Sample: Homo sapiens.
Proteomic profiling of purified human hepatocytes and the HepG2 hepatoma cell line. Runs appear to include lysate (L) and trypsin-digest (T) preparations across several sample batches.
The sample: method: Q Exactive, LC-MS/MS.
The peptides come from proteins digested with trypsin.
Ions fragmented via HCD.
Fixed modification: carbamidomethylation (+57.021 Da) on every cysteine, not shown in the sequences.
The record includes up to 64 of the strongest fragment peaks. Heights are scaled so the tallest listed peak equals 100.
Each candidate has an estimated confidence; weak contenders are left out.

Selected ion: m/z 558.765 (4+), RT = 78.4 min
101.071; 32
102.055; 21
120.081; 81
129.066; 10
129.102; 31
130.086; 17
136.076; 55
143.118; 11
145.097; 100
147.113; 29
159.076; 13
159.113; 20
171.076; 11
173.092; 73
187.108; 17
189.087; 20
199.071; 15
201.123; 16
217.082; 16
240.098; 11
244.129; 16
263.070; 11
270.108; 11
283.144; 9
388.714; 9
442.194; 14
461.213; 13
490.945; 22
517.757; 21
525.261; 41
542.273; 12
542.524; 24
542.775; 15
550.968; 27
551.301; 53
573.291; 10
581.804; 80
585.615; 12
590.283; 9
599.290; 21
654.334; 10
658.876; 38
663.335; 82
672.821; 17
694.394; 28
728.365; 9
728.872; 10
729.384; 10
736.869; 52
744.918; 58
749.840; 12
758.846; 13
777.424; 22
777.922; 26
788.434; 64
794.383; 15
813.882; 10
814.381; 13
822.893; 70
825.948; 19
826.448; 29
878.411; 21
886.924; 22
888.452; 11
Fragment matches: y1 147.113 | y6++ 388.714 | y9++ 525.261 | y10++ 581.804 | y11++ 663.335 | y12++ 736.869 | y13++ 794.383 | y14++ 822.893 | y15++ 886.924 | b2 173.092 | b3 244.129 | y1-H2O 129.102 | y1-NH3 130.086 | y10-NH3++ 573.291 | y11-H2O++ 654.334 | y14-H2O++ 813.882 | y14-NH3++ 814.381 | y15-NH3++ 878.411 | b5-H2O 442.194 | a2 145.097 | int(AS) 159.076 | int(SE-CO) 189.087 | int(SE-H2O) 199.071 | int(SE) 217.082 | immonium Q 101.071 | immonium E 102.055 | immonium F 120.081 | immonium Y 136.076
ID: TAASEQGDFYITGDRARMDK (99%)
Molecular formula: C93H146N28O34S
Share of listed intensity explained: 57%
Cleavages seen: 11 of 19
From protein: Acyl-coenzyme A synthetase ACSM5, mitochondrial (ACSM5, Q6NUN0)
Protein positions: 442-461
Order not shown by the fragments: T1-A2, S4-E5, T12-D14, R15-D19